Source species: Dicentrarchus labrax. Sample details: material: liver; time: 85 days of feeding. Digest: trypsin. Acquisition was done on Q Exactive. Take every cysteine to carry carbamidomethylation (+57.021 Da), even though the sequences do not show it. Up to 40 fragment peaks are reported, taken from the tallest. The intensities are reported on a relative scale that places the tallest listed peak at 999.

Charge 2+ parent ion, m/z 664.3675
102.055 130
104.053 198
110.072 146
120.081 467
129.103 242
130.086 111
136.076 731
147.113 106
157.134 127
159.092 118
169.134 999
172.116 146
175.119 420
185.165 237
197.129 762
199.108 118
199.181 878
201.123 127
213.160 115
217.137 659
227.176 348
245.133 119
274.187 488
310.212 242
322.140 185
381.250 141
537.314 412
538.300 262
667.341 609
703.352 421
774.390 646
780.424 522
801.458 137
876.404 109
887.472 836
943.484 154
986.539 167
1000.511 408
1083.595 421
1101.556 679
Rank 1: LLTGYLEYLSR
Confidence: 0.99
Precursor mass error: +1.6 ppm; Bonds covered: 7 of 10; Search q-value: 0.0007; Observed mass: 1326.720 Da; Peptide ends: one end was not made by the enzyme; Stretches of unproven order: Y8-S10
Fragment assignments: E immonium at 102.06; Y immonium at 136.08; y1 at 175.12; a2 at 199.18; b2 at 227.18; b3-H2O at 310.21; internal-TGY at 322.14; y4 at 538.30; y5 at 667.34; y6 at 780.42; y7 at 943.48; y8 at 1000.51; y9 at 1101.56